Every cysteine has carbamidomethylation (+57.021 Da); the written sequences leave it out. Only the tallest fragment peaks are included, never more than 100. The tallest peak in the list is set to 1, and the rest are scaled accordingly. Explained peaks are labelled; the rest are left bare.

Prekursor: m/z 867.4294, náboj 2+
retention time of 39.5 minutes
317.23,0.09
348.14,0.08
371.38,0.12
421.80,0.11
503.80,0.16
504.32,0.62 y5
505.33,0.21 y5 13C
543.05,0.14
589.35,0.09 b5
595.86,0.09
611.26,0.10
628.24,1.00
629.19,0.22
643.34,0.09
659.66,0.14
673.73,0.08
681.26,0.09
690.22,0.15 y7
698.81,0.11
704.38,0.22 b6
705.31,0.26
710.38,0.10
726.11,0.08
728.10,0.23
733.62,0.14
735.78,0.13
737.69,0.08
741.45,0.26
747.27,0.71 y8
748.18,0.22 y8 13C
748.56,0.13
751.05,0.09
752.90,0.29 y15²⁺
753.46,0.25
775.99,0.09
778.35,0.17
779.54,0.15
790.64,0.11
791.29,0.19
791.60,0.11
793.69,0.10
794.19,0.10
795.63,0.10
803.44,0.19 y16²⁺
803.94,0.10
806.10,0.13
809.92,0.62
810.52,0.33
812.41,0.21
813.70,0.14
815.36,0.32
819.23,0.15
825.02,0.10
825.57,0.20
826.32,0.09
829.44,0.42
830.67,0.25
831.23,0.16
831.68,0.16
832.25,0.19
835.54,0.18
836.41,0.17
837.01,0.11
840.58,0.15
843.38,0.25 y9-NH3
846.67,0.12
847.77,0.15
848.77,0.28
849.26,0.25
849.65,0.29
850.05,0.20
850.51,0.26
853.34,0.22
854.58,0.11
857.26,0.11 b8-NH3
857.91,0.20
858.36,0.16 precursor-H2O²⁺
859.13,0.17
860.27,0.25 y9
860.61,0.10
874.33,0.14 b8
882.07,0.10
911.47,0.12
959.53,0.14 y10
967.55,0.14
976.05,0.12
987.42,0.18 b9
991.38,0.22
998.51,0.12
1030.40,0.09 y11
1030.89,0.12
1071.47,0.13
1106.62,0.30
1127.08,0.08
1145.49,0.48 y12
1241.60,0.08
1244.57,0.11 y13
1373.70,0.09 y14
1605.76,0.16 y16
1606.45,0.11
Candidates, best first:
* KTMEVDAVIGADGANSR [0.99]
Molecular formula: C70H120N22O27S | Calculated monoisotopic mass: 1732.8414 Da | Explained intensity: 26% | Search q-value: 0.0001 | Protein match: Geranylgeranyl diphosphate reductase, chloroplastic (CHLP, Q9CA67) | Species: Arabidopsis thaliana | Precursor neutral mass: 1732.844 Da

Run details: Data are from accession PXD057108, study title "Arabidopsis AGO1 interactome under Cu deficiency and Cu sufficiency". Organism(s): Arabidopsis thaliana. The sample: strain: Col-0; material: seedlings; time: 12 days growth; extract: Strep-Tactin affinity purification of TST-AGO1 complexes. The proteins were cleaved with trypsin. Instrument: Orbitrap Fusion (fragmentation by CID). MS2 resolution: low (0.5 m/z tolerance).